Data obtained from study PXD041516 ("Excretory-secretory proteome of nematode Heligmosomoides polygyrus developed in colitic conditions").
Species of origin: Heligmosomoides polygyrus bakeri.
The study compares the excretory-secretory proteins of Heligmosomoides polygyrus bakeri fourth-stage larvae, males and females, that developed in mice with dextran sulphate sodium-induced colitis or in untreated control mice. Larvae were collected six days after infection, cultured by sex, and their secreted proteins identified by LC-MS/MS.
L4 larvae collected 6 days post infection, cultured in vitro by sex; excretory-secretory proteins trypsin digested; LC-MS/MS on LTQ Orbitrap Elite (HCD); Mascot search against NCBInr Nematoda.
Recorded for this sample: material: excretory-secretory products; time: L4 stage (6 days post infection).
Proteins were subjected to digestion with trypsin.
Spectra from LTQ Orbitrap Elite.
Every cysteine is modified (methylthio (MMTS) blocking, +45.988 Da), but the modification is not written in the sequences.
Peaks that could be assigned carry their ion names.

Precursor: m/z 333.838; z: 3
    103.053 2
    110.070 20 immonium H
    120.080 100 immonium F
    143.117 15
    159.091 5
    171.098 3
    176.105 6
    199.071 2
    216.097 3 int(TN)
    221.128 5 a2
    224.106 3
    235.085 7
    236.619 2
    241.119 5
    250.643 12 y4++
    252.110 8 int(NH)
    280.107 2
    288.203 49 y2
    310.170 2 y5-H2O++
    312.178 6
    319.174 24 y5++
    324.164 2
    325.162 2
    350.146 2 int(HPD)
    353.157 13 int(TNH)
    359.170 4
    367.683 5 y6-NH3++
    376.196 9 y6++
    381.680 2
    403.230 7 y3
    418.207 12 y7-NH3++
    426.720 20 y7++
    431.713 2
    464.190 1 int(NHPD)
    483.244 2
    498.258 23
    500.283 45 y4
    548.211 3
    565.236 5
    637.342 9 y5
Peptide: FTNHPDLR, 99%
PTMs: none; Share of listed intensity explained: 77%; Backbone bonds with an ion: 6 of 7; Observed mass: 998.492 Da; Peptide ends: one end was not made by the enzyme; Residues the ladder does not order: L7-R8